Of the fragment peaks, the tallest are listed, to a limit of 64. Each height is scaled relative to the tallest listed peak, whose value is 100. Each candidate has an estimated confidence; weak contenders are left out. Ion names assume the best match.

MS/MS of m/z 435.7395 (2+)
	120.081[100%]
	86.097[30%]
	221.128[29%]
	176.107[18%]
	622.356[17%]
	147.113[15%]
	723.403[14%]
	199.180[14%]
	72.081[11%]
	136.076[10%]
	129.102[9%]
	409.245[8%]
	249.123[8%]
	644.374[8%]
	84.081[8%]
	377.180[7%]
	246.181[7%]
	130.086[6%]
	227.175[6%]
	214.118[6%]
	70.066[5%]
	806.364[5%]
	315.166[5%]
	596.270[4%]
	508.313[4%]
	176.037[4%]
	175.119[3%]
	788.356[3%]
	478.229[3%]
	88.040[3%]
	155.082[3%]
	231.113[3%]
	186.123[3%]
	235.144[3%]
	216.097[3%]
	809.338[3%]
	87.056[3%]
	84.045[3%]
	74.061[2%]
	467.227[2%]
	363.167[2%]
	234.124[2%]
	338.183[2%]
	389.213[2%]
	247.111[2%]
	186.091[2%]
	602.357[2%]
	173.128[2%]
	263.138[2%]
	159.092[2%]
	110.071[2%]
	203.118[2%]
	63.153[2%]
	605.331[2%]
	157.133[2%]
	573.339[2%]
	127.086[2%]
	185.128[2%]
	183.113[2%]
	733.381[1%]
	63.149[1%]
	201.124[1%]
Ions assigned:
immonium V	72.081
immonium T	74.061
immonium K-NH3	84.081
immonium N	87.056
immonium F	120.081
y1-H2O+	129.102
y1-NH3+	130.086
immonium Y	136.076
y1+	147.113
internal NV-CO	186.123
internal NV	214.118
internal TN	216.097
a2+	221.128
b2-H2O+	231.113
internal VY-CO	235.144
y2+	246.181
b2+	249.123
internal VY	263.138
internal TNV	315.166
b3+	363.167
internal NVY	377.180
y3+	409.245
internal TNVY	478.229
y4+	508.313
y5-NH3+	605.331
y5+	622.356
y6+	723.403
Sequences that fit:
1. FTNVYVK - firm
Formula: C42H63N9O11
Bonds covered: 6 of 6
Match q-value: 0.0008

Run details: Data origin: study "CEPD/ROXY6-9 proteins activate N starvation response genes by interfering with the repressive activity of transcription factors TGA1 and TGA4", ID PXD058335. Sample species: Arabidopsis thaliana. Sample details: strain: Col-0; material: root; treatment: biotin 150 µM, 1 h; extract: streptavidin pull-down of biotinylated proteins. The digest was prepared with trypsin. Tandem mass spectra were obtained on Q Exactive HF. The peak lists were processed by MaxQuant, which moves fragments of known charge to their 1+ m/z.